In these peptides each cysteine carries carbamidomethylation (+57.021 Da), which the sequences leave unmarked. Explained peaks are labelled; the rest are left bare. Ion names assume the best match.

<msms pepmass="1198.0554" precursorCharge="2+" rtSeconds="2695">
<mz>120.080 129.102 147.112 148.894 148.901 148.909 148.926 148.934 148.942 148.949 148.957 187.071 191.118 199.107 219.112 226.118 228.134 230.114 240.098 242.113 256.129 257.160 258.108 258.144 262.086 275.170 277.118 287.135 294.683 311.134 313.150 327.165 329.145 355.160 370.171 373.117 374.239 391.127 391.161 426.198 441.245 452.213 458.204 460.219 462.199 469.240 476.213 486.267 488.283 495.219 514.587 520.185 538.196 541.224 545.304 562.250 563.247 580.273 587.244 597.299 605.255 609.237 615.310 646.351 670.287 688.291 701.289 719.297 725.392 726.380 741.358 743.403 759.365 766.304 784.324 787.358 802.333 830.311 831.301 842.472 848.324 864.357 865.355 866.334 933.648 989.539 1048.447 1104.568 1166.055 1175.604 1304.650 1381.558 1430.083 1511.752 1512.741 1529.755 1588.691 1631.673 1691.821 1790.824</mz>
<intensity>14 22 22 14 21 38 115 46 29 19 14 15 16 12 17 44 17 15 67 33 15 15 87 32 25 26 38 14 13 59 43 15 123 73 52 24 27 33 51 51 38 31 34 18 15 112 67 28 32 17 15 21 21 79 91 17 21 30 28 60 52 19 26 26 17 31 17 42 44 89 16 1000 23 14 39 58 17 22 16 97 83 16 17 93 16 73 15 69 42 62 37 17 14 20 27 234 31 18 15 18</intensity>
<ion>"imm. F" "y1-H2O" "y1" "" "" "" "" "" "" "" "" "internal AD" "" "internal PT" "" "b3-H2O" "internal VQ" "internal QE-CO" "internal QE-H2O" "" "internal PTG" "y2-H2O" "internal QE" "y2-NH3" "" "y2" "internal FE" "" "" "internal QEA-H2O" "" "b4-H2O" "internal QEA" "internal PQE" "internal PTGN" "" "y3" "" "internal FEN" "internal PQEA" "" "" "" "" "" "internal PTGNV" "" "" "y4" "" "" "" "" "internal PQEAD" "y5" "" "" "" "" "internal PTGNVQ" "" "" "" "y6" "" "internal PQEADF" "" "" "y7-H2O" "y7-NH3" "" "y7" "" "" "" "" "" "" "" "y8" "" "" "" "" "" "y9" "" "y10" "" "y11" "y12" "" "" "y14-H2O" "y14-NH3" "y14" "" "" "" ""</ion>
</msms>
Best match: SGVTFENMPQEADFVPTGNVQK
Probability correct: 90%
Close rivals: none
Modifications: none
Formula: C104H159N27O36S
Calculated mass: 2394.1162 Da
Matched intensity: 65%
Cleavages seen: 13 of 21
Protein's organism: Prevotella intermedia
Order not fixed by the main ion series: S1-M8, P9-Q10

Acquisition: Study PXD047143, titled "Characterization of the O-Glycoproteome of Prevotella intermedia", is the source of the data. Source species: Prevotella intermedia ATCC 25611 = DSM 20706. Experimental condition: strain: ATCC 25611. Protease used: trypsin. Spectra from Orbitrap Fusion Lumos.